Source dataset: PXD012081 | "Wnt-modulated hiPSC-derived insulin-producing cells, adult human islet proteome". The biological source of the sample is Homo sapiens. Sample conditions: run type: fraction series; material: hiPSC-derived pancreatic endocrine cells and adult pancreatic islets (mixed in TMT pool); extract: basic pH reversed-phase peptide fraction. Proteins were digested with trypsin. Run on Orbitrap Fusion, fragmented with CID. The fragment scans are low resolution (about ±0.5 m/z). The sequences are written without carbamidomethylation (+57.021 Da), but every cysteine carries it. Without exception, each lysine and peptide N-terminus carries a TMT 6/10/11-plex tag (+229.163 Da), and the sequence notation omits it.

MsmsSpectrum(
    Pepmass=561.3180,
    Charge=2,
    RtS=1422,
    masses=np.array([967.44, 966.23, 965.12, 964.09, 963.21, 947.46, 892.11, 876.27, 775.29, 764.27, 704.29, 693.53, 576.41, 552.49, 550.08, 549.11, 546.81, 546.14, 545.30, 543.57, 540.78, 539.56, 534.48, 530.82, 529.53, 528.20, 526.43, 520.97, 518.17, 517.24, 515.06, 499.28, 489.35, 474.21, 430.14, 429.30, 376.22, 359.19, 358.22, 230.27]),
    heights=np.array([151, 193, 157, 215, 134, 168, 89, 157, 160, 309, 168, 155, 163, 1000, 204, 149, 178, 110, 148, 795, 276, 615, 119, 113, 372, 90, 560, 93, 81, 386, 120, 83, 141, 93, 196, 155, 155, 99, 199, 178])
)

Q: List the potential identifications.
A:
- QAFQATAR (very high, 99%)

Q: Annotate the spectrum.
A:
m/z 552.49: parent-H2O++
m/z 764.27: y7
m/z 358.22: b1
m/z 704.29: b4
m/z 947.46: b7
m/z 576.41: b3
m/z 775.29: b5
m/z 876.27: b6
m/z 429.30: b2
m/z 693.53: y6
m/z 528.20: y5-H2O

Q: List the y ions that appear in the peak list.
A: y6 and y7.

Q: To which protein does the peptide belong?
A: Exostosin-like 3 (EXTL3, O43909), residues 216 to 223.